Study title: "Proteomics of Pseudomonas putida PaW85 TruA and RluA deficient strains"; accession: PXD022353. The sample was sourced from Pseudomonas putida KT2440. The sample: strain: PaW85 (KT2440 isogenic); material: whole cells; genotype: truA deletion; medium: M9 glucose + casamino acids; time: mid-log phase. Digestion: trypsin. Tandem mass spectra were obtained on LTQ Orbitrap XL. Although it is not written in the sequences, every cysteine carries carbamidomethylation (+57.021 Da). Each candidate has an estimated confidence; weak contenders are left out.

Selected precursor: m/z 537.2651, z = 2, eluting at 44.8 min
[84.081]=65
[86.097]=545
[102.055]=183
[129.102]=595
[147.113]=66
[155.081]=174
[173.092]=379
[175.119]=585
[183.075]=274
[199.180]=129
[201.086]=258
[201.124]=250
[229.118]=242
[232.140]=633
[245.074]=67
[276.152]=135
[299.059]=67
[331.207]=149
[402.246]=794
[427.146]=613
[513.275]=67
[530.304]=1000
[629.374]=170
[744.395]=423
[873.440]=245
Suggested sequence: EAEDVQAVGR
Confidence in the match: confident, 99%
PTMs: none
Monoisotopic mass: 1072.5149 Da
Precursor mass error: +0.7 ppm
Share of listed intensity explained: 72%
Bonds covered: 8 of 9
Interpreted peaks:
a1+ 102.055
a2+ 173.092
y1+ 175.119
b2-H2O+ 183.075
b2+ 201.086
y2+ 232.140
int ED 245.074
y3+ 331.207
y4+ 402.246
b4-H2O+ 427.146
y5-NH3+ 513.275
y5+ 530.304
y6+ 629.374
y7+ 744.395
y8+ 873.440